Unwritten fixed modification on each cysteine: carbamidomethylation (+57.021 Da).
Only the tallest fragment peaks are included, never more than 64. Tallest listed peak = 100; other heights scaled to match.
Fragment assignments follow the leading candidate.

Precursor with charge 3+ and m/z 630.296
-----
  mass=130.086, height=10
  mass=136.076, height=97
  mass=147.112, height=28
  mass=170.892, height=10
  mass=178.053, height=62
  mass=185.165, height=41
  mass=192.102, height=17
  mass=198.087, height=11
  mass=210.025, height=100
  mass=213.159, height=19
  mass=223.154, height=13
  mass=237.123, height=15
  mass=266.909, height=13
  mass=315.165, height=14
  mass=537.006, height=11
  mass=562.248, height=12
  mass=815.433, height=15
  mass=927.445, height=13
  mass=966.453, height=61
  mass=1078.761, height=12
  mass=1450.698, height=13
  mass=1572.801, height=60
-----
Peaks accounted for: no assignments
Hits: no peptide assigned
Precursor neutral mass: 1887.866 Da

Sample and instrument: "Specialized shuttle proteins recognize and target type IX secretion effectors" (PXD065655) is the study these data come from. Species: Flavobacterium johnsoniae. The sample: strain: CJ1827 (streptomycin-resistant derivative of ATCC 17061); material: cell lysate; medium: Casitone Yeast Extract (CYE); extract: anti-GFP co-immunoprecipitation after DSSO cross-linking. Digested with trypsin. Spectra were acquired on Q Exactive Plus. Fragment m/z values are singly charged equivalents where a charge could be assigned, and as recorded otherwise.